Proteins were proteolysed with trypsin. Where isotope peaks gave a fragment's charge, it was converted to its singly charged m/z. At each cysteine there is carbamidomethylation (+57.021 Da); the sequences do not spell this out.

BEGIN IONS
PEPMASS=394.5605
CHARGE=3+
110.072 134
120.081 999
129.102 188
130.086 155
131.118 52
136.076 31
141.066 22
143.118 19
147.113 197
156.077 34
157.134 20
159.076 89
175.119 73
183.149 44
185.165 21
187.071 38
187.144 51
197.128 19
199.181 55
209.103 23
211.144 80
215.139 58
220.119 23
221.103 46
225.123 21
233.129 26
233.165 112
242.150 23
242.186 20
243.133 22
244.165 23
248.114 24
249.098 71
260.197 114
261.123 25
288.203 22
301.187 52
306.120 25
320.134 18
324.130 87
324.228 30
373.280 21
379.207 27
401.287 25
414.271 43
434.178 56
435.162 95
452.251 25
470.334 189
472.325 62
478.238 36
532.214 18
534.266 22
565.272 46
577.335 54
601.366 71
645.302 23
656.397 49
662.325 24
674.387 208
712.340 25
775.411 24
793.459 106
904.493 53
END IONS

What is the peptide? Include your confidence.
FLQHADPLLK
Estimated probability: 99%
Could also be: none

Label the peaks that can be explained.
ion	m/z
H immonium	110.072
F immonium	120.081
y1-H2O	129.102
y1-NH3	130.086
y1	147.113
internal-AD-CO	159.076
internal-PL-CO	183.149
internal-AD	187.071
y3^2	187.144
internal-HA	209.103
internal-PL	211.144
a2	233.165
internal-LQ	242.150
y2-H2O	242.186
y2	260.197
internal-HAD	324.130
internal-PLL	324.228
y3	373.280
internal-LQH	379.207
y8-H2O^2	452.251
y4	470.334
y6	656.397
b6	712.340
y7	793.459
y8-NH3	904.493